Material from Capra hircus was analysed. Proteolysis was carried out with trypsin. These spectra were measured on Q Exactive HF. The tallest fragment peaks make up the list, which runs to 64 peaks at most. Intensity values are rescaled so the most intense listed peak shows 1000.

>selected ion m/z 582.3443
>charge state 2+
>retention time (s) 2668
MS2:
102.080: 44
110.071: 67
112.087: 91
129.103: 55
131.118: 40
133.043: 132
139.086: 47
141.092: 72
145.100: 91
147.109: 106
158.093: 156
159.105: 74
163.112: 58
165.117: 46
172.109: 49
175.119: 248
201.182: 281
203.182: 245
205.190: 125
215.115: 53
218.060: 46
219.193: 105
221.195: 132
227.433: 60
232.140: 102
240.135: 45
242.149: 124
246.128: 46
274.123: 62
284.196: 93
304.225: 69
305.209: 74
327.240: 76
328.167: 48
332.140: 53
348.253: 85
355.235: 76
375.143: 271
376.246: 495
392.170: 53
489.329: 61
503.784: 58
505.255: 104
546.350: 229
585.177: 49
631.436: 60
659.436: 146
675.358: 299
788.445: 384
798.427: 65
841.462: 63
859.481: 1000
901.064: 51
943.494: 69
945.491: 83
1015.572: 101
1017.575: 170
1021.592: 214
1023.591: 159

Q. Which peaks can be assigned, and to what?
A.
  175.119 y1 +R
  232.140 y2 +G
  392.170 y3 +C(cam)
  505.255 y4 +L
  675.358 y6 +GL
  788.445 y7 +L
  376.246 b1 +(itraq8)-A
  489.329 b2 +L
  546.350 b3 +G
  659.436 b4 +L
  158.093 y1-NH3
  215.115 y2-NH3
  375.143 y3-NH3
  348.253 a1
  284.196 int(LGL)
  112.087 immonium R-NH3
  133.043 immonium C(cam)

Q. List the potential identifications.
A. (itraq8)-ALGLLC(cam)GR, 0.99

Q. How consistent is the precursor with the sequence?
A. The calculated value is m/z 582.3472, and the resulting error is -5.0 ppm.

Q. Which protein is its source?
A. NPC intracellular cholesterol transporter 1 (NPC1, A0A452FI23), residues 187 to 194; number of other genes with the same peptide: 6.

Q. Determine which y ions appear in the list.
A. y1, y2, y3, y4, y6 and y7.